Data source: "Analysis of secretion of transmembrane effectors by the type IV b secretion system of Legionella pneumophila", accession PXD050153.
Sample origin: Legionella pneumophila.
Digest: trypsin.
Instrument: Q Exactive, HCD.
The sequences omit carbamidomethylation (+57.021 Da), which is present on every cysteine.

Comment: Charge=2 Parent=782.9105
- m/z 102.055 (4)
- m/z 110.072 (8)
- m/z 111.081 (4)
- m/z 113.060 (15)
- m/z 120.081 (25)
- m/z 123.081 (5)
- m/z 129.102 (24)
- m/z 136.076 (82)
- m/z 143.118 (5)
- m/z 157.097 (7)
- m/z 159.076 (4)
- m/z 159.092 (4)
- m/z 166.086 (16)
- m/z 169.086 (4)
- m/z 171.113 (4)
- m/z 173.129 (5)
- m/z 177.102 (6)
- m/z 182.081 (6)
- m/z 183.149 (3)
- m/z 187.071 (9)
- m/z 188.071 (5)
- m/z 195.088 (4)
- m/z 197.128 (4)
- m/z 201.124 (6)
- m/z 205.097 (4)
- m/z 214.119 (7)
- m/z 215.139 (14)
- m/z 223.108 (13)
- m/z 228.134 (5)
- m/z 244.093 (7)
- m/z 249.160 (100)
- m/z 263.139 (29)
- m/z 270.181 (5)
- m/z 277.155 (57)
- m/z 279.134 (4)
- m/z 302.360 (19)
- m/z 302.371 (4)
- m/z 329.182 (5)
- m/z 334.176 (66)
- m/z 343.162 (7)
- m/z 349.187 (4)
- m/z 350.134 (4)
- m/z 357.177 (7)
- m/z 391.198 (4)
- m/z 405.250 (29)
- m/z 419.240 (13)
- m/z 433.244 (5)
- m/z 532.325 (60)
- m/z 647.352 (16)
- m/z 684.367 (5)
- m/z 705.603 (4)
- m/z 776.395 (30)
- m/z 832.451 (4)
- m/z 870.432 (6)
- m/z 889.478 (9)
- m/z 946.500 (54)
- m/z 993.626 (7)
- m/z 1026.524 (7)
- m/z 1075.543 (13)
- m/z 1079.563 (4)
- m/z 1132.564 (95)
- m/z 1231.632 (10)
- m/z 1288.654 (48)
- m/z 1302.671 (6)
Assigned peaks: y(1) +F at 166.086, y(2) +P at 263.139, y(3) +R at 419.240, y(4) +L at 532.325, y(5) +D at 647.352, y(6) +E at 776.395, y(7) +I at 889.478, y(8) +G at 946.500, y(9) +E at 1075.543, y(10) +G at 1132.564, y(11) +V at 1231.632, y(12) +G at 1288.654, b(2) +YL at 277.155, b(3) +G at 334.176, b(4) +V at 433.244, b(12) at 1302.671, a(2) at 249.160, a(4) at 405.250, internal GV-CO at 129.102, internal LG-CO at 143.118, internal GV at 157.097, internal GE-CO at 159.076, internal LG at 171.113, internal GE at 187.071, internal GVG at 214.119, internal GEG at 244.093, internal LGV at 270.181, internal GVGE at 343.162, internal GEGI at 357.177, E immonium at 102.055, F immonium at 120.081, Y immonium at 136.076
Best match: YLGVGEGIEDLRPF (0.90)
Monoisotopic mass: 1563.7933 Da | Precursor mass error: +8.4 ppm | Cleavages seen: 12 of 13 | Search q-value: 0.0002 | Specificity: one end was not made by the enzyme